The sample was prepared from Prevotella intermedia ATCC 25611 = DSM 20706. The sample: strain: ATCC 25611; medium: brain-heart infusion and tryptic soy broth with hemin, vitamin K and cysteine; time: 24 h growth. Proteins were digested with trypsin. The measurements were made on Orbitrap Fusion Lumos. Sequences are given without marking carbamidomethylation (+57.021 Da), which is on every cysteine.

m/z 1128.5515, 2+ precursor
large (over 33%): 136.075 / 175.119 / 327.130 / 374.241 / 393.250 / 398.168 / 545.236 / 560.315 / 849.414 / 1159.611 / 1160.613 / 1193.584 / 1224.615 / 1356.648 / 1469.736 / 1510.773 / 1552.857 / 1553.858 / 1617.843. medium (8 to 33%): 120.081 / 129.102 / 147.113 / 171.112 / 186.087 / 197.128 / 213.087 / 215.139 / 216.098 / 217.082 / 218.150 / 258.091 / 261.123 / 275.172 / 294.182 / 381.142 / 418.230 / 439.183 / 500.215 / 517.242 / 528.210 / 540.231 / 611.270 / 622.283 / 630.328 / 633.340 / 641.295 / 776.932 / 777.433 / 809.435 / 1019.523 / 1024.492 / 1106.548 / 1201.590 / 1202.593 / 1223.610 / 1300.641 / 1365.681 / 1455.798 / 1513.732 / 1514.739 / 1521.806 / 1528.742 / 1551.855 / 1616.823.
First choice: EIPDNAFLYSSAVTDCVVGAK - 0.90
Molecular formula: C99H154N24O34S | Mass error: +4.6 ppm | Explained intensity: 34% | Backbone bonds with an ion: 11 of 20 | Residues the ladder does not order: E1-F7, A12-V13, T14-D15, C16-V17
Annotated peaks:
* 1193.58 = y12
* 327.13 = int PDN
* 1356.65 = y13
* 398.17 = int PDNA
* 374.24 = y4
* 136.08 = Y immonium
* 545.24 = int PDNAF
* 849.41 = y8
* 1469.74 = y14
* 129.10 = y1-H2O
* 215.14 = a2
* 1019.52 = y10
* 633.34 = y6
* 275.17 = y3
* 1106.55 = y11
* 147.11 = y1
* 120.08 = F immonium
* 622.28 = b6-H2O
* 218.15 = y2